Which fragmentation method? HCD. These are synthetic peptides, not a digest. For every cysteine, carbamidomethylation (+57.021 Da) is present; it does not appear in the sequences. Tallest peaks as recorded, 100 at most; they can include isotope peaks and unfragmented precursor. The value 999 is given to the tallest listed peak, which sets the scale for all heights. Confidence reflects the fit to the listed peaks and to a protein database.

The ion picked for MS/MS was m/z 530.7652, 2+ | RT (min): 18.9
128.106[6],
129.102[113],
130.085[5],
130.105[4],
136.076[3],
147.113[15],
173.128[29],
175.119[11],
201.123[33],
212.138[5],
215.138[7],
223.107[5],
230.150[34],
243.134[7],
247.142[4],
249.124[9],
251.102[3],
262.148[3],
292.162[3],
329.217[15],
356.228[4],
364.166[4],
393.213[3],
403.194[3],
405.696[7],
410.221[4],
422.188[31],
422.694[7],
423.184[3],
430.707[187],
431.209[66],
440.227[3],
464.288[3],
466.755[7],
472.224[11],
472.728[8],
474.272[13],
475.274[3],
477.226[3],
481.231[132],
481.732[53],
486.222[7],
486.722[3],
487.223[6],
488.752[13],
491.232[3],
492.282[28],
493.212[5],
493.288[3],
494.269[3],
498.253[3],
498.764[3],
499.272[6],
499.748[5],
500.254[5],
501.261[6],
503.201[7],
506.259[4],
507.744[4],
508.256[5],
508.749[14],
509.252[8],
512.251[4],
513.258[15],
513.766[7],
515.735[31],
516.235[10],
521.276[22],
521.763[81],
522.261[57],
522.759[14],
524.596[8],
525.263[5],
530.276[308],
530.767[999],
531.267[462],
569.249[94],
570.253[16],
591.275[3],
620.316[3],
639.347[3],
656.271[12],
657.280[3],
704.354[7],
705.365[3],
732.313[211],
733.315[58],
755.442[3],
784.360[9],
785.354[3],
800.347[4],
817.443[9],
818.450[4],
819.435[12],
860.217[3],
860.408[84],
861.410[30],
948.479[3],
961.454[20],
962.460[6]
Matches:
- VTKYFCSR | 0.99
Modifications: only the fixed ones
Chemical formula: C47H73N13O13S
Calculated monoisotopic mass: 1059.5172 Da
Backbone bonds with an ion: 7 of 7
Observed mass: 1059.516 Da
Peak assignments: precursor++ at 530.767; precursor++ isotope at 531.267; y5+ at 732.313; y6++ at 430.707; y7++ at 481.231; y4+ at 569.249; y6+ at 860.408; precursor-H2O++ at 521.763; y6++ isotope at 431.209; y5+ isotope at 733.315; precursor-H2O++ isotope at 522.261; y7++ isotope at 481.732; internal-TK at 230.150; b2+ at 201.123; y6+ isotope at 861.410; a2+ at 173.128; b4+ at 492.282; y7+ at 961.454; y4+ isotope at 570.253; b3+ at 329.217; precursor-H2O++ 2nd isotope at 522.759; b4-H2O+ at 474.272; y1+ at 175.119; y7-H2O++ at 472.224; y7-H2O++ isotope at 472.728; y7+ isotope at 962.460; internal-TK-H2O at 212.138; b5+ at 639.347; internal-TKY at 393.213; b4+ isotope at 493.288; b4-H2O+ isotope at 475.274; y2+ at 262.148; imm. Y at 136.076; a4+ at 464.288